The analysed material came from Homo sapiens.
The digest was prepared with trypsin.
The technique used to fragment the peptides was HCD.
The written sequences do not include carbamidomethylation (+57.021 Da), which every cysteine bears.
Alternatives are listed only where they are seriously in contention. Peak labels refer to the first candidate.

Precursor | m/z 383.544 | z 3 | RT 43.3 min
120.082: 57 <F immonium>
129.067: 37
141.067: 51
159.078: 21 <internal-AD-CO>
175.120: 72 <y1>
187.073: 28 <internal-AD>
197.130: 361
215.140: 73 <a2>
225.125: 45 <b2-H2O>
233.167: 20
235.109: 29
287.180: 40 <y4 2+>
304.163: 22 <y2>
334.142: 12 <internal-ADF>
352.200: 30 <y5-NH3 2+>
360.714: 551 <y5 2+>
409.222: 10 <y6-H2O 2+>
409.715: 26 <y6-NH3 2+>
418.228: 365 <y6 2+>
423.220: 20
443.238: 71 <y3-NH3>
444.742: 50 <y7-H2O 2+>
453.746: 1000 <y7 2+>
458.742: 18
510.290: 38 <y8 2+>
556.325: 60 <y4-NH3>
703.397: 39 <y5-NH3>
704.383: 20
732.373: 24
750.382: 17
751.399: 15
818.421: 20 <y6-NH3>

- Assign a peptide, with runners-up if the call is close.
  ELADFIRER (0.99)

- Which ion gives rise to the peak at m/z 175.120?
  What appears at m/z 175.120 is y1, namely the last residue (R), charge 1+.

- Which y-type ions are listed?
  y1, y2, y4, y5, y6, y7 and y8.

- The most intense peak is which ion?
  That's y7 2+ at m/z 453.746, in other words the last 7 residues (ADFIRER), charge 2+.

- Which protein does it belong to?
  F-BAR domain only protein 1 (FCHO1, O14526), residues 32 to 40.